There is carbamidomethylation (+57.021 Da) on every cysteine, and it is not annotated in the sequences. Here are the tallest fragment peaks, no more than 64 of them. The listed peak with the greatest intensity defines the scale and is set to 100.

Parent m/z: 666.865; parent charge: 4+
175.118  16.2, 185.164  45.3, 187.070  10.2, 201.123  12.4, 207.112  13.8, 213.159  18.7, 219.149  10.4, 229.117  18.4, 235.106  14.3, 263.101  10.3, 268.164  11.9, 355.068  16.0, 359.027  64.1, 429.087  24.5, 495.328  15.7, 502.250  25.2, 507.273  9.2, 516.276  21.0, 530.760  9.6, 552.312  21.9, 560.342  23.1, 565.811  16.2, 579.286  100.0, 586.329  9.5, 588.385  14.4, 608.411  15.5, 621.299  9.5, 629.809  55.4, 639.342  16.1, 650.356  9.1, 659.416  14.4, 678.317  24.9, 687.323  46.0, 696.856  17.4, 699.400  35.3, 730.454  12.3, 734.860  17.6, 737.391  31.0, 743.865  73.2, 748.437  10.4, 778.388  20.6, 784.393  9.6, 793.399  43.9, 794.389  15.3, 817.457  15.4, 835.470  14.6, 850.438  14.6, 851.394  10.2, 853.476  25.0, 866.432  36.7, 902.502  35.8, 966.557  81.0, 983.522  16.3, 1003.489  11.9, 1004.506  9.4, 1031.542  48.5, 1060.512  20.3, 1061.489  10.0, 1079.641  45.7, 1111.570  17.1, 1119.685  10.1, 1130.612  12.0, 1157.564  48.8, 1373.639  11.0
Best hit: ADATLKVPGLLVIDTPGHESFTNLR
Confidence: firm, 99%
PTMs: none; Molecular formula: C119H194N32O37; Calculated mass: 2663.4283 Da; Intensity explained: 63%; Bond coverage: 15 of 24; Neutral mass: 2663.431 Da; Residues the ladder does not order: A1-D2, A3-V7, P8-G9, F21-L24
Ions assigned:
mz,ion
579.286,y10^2
966.557,b10
743.865,y13^2
629.809,y11^2
1157.564,y10
687.323,y12^2
1079.641,b11
185.164,internal LV-CO
793.399,y14^2
866.432,y7
699.400,b7
737.391,y6
502.250,y8^2
853.476,b9
678.317,y12-H2O^2
1060.512,y9
213.159,internal LV
229.117,internal ID
734.860,y13-H2O^2
983.522,y18^2
175.118,y1
835.470,b9-H2O
235.106,internal SF
207.112,internal SF-CO
201.123,internal ID-CO
268.164,internal PGL
1003.489,y8
1373.639,y12
187.070,b2
784.393,y14-H2O^2
530.760,y9^2
621.299,y11-NH3^2
650.356,y5

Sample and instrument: organism=Nicotiana benthamiana. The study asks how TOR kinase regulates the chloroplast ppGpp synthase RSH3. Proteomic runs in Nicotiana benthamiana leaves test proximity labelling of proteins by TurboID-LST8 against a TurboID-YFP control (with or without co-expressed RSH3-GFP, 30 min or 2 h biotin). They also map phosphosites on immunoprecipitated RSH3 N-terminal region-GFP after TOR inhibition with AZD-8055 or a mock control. The sample: material: leaf; treatment: vehicle (DMSO). The proteins were cleaved with trypsin. These are HCD spectra acquired on Q Exactive.